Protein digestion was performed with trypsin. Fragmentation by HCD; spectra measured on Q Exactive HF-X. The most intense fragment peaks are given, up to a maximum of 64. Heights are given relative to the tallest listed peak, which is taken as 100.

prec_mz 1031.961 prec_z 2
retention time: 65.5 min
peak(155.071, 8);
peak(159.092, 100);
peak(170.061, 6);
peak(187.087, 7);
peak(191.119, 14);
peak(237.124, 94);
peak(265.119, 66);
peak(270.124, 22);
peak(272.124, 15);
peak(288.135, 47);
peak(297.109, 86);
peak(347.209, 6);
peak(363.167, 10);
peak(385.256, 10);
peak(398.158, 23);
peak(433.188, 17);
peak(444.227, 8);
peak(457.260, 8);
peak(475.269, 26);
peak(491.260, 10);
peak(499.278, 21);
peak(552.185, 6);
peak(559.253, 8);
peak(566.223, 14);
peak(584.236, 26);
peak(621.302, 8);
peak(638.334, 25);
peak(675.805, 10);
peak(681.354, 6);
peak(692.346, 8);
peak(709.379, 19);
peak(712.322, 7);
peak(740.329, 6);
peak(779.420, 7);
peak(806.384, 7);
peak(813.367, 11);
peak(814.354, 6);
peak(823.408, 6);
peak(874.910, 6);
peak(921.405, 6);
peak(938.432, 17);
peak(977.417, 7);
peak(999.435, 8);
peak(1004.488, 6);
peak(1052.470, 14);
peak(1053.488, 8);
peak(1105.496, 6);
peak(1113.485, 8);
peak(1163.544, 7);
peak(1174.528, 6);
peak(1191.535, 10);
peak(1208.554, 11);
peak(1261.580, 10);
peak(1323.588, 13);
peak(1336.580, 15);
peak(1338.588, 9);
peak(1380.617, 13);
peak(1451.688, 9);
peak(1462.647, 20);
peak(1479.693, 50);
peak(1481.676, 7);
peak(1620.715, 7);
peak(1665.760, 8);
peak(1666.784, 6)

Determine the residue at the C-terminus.
Residue: aspartate (D).

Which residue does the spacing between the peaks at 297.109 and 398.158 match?
The gap equals 101.049 and corresponds to threonine (T), which has a residue mass of 101.048.

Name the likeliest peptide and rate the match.
AFKQYANDNGVDGVWTYD (confident, 99%)

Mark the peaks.
297.109: y2; 398.158: y3; 584.236: y4; 740.329: y6; 347.209: b3; 475.269: b4; 638.334: b5; 709.379: b6; 823.408: b7; 938.432: b8; 1052.470: b9; 1208.554: b11; 1323.588: b12; 1380.617: b13; 1479.693: b14; 1665.760: b15; 566.223: y4-H2O; 457.260: b4-H2O; 621.302: b5-NH3; 692.346: b6-NH3; 806.384: b7-NH3; 921.405: b8-NH3; 1191.535: b11-NH3; 1462.647: b14-NH3; 874.910: b16-H2O^2; 191.119: a2; 1451.688: a14; 237.124: internal-TY-CO; 265.119: internal-TY; 270.124: internal-WT-H2O; 272.124: internal-GVD; 288.135: internal-WT; 363.167: internal-QYA; 444.227: internal-GVWT; 491.260: internal-KQYA; 159.092: imm. W

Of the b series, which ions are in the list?
b3, b4, b5, b6, b7, b8, b9, b11, b12, b13, b14 and b15.